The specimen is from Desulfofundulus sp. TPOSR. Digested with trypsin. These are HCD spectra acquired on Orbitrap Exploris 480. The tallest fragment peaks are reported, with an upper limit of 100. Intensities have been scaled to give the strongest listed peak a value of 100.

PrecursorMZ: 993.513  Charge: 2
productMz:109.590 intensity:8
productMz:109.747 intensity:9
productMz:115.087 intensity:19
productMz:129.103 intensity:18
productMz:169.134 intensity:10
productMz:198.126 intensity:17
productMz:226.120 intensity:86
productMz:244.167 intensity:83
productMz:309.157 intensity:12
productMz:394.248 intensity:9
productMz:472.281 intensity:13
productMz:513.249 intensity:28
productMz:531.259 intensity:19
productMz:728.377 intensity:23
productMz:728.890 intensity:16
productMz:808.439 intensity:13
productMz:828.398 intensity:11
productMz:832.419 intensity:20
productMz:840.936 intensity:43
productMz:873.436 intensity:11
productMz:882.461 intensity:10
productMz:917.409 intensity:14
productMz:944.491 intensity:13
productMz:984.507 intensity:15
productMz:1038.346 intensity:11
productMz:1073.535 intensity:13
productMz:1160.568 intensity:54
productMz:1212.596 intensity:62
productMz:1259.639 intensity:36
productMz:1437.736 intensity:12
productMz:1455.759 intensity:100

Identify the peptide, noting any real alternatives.
FGTPQPVVSEANMGVLDPK
Probability correct: 99%

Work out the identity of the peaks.
1455.759 -> y14; 226.120 -> internal PQ; 244.167 -> y2; 1160.568 -> y11; 840.936 -> y16^2; 1259.639 -> y12; 513.249 -> b5-H2O; 728.377 -> y14^2; 832.419 -> y16-NH3^2; 531.259 -> b5; 129.103 -> y1-H2O; 198.126 -> internal PQ-CO; 984.507 -> prec-H2O^2; 472.281 -> y4; 808.439 -> b8-H2O; 1073.535 -> y10; 944.491 -> y9; 1437.736 -> y14-H2O; 882.461 -> y17-H2O^2